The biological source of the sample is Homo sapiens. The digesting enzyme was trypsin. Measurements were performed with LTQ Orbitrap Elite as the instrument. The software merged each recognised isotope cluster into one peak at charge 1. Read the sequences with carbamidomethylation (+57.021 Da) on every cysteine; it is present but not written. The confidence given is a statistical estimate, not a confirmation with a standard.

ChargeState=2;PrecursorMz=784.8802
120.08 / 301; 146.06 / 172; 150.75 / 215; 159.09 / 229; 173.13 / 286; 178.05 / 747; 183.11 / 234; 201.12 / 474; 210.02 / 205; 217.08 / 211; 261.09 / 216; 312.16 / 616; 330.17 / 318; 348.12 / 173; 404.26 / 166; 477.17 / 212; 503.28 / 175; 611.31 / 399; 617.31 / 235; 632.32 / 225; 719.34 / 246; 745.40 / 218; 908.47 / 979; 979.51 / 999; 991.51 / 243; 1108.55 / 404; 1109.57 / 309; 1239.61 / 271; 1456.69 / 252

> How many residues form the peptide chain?
It contains 13 residues.

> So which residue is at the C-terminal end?
Lysine, written K.

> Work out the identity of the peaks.
503.28: y_4
632.32: y_5
745.40: y_6
908.47: y_7
979.51: y_8
1108.55: y_9
1239.61: y_10
201.12: b_2
330.17: b_3
611.31: y_10-H2O(2+)
719.34: y_12-H2O(2+)
183.11: b_2-H2O
312.16: b_3-H2O
173.13: a_2
217.08: SE internal
261.09: EM internal
348.12: SEM internal
477.17: SEME internal

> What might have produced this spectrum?
LSEMEAYLENIEK [high, 99%]

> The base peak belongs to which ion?
The peak at m/z 979.51 belongs to y_8, i.e. the last 8 residues (AYLENIEK), charge 1+.